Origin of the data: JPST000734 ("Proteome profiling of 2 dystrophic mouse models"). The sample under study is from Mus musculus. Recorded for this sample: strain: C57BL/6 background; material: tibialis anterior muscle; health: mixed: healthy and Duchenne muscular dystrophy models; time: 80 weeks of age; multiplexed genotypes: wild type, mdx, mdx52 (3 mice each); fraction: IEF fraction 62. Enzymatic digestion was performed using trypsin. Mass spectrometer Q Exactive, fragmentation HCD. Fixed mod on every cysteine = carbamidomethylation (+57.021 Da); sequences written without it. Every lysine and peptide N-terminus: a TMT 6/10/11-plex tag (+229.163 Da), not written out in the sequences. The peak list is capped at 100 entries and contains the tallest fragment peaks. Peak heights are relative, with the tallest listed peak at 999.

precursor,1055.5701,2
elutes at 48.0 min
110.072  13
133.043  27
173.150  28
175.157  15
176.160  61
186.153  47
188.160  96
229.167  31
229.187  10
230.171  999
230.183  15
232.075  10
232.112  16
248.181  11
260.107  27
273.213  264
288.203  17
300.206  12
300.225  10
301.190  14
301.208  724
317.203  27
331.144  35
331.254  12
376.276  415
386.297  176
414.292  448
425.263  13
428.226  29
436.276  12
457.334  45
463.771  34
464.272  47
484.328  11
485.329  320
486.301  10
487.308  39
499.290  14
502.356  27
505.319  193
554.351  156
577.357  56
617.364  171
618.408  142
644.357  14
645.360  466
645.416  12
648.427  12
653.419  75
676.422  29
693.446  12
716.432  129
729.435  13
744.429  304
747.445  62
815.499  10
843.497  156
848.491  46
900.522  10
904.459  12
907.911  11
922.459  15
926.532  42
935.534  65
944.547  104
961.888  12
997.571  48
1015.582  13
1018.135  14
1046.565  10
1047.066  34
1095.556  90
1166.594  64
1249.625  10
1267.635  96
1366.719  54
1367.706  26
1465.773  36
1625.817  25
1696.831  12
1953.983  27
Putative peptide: AIACVVTACSTELEK - very high, 99%
Modifications: only the fixed ones
Error: +1.9 ppm
Explained intensity: 84%
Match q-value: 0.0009
Taxon: Mus musculus
Measured neutral mass: 2109.126 Da
Order not shown by the fragments: none
Marked peaks:
- imm C(cam), 133.043
- tag ion, 230.171
- int AC, 232.075
- int CV-CO, 232.112
- int CV, 260.107
- a1, 273.213
- b1, 301.208
- int ACV, 331.144
- y1, 376.276
- a2, 386.297
- b2, 414.292
- a3, 457.334
- b3, 485.329
- y2-H2O, 487.308
- y2, 505.319
- a4, 617.364
- y3, 618.408
- b4, 645.360
- a5, 716.432
- y4-H2O, 729.435
- b5, 744.429
- y4, 747.445
- a6, 815.499
- b6, 843.497
- y5, 848.491
- b7-H2O, 926.532
- y6, 935.534
- b7, 944.547
- b8-H2O, 997.571
- b8, 1015.582
- p-H2O++, 1046.565
- p-NH3++, 1047.066
- y7, 1095.556
- y8, 1166.594
- y9-H2O, 1249.625
- y9, 1267.635
- y10, 1366.719
- y11, 1465.773
- y12, 1625.817